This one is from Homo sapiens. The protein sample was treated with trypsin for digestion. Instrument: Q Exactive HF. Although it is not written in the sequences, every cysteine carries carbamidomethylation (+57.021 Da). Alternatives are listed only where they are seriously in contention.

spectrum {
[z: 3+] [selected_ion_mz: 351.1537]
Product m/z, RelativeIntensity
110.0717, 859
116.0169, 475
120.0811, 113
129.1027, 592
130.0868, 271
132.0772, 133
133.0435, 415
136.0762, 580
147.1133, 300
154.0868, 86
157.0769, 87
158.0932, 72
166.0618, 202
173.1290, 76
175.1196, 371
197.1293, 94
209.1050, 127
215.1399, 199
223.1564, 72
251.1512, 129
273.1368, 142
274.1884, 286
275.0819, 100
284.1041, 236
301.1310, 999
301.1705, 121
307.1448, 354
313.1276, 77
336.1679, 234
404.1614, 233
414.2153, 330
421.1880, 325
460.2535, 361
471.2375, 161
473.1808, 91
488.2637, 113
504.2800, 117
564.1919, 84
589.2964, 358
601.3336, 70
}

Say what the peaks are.
y1 = 147.11, y2 = 307.14, y3 = 421.19, b2 = 301.13, b3 = 414.22, b4 = 471.24, y1-18 = 129.10, y1-17 = 130.09, y3-17 = 404.16, y4-17 = 564.19, a2 = 273.14, internal HL-28 = 223.16, internal HL = 251.15, internal CN = 275.08, H immonium = 110.07, C(cam) immonium = 133.04, Y immonium = 136.08

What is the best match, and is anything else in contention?
YHLGCNCK - secure

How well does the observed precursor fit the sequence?
The mass error is +1.7 ppm, as the calculated m/z is 351.1531.

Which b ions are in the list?
b2, b3 and b4.